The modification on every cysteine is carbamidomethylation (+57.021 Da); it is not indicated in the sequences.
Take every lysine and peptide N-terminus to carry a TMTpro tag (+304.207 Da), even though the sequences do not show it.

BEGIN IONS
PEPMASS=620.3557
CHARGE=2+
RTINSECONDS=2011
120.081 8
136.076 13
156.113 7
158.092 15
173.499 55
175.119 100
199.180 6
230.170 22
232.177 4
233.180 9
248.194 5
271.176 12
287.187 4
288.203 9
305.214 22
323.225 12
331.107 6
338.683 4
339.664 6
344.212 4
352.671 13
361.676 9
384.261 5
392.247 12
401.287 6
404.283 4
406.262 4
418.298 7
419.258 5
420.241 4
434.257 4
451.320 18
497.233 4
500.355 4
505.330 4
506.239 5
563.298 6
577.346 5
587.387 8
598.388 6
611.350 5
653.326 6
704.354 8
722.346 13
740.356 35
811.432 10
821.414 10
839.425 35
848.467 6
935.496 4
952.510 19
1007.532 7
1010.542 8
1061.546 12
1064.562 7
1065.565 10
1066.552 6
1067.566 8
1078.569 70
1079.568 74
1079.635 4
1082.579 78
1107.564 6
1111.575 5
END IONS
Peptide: SCTSVILR
Estimated confidence: confident
Mass error: -0.7 ppm; Explained intensity: 37%; Cleavages seen: 6 of 7; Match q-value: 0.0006; Species: Rattus norvegicus; Precursor neutral mass: 1238.697 Da; Order not shown by the fragments: C2-T3
Explained peaks: y1 (175.119) | b4 (740.356) | b5 (839.425) | cleaved tag (305.214) | b6 (952.510) | y1-17 (158.092) | b4-18 (722.346) | y2-17 (271.176) | b1 (392.247) | a5 (811.432) | b5-18 (821.414) | y2 (288.203) | y5 (587.387) | y7 (848.467) | y3 (401.287) | b3 (653.326) | parent-18^2 (611.350) | y3-17 (384.261) | y4 (500.355)

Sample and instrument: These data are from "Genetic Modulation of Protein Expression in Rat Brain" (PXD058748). Species sampled: Rattus norvegicus. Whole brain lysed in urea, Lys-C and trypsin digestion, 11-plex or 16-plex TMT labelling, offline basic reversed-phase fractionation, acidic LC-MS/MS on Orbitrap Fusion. The digest was prepared with trypsin. MS/MS on Orbitrap Fusion, fragmentation by HCD.